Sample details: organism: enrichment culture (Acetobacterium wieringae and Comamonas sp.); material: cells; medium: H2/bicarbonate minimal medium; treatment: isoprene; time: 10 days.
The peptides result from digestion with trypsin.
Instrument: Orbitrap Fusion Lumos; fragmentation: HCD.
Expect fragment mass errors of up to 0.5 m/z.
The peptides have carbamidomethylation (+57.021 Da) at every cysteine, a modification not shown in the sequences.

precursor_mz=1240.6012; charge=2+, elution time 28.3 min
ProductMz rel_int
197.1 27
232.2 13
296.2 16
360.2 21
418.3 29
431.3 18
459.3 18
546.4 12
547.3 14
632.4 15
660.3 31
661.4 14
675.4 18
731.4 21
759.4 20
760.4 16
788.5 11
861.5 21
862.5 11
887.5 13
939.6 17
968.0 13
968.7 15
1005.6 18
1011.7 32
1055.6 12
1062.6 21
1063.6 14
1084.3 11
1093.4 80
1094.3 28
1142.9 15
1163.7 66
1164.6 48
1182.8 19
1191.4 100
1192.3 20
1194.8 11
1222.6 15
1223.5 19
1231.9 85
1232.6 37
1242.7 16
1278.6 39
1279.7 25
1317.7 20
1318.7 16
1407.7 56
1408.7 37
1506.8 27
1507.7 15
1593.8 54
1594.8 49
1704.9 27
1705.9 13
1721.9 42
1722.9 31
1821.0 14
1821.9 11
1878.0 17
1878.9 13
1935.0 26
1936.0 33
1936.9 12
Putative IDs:
- VPVYSGGVQSVEDTGGSGEKESVGR - high
Formula: C103H166N30O41
Backbone bonds with an ion: 20 of 24
Order not fixed by the main ion series: G16-S17, G18-E19, S22-V23, G24-R25
Assignments:
- y24^2+, 1191.4
- precursor-H2O^2+, 1231.9
- y22^2+, 1093.4
- y12, 1163.7
- y14, 1407.7
- y16, 1593.8
- y16 isotope, 1594.8
- y12 isotope, 1164.6
- y17, 1721.9
- y13, 1278.6
- y14 isotope, 1408.7
- y20 isotope, 1936.0
- y21^2+, 1011.7
- b7, 660.3
- y17 isotope, 1722.9
- y4, 418.3
- y17-NH3, 1704.9
- y15, 1506.8
- b2, 197.1
- y20, 1935.0
- y13 isotope, 1279.7
- y11, 1062.6
- y8, 861.5
- a8, 731.4
- b13, 1317.7
- b8, 759.4
- y10, 1005.6
- y6, 675.4
- a4, 431.3
- b4, 459.3
- y19^2+, 939.6
- y19, 1878.0
- b13 isotope, 1318.7
- b3, 296.2
- y15 isotope, 1507.7
- a7, 632.4
- b7 isotope, 661.4
- y11 isotope, 1063.6
- y18, 1821.0
- y5, 547.3
- y2, 232.2
- b9, 887.5
- y17-NH3 isotope, 1705.9
- y19 isotope, 1878.9
- b5, 546.4
- b11-H2O, 1055.6
- y16-H2O^2+, 788.5
- y18 isotope, 1821.9
- y8 isotope, 862.5
- y22-H2O^2+, 1084.3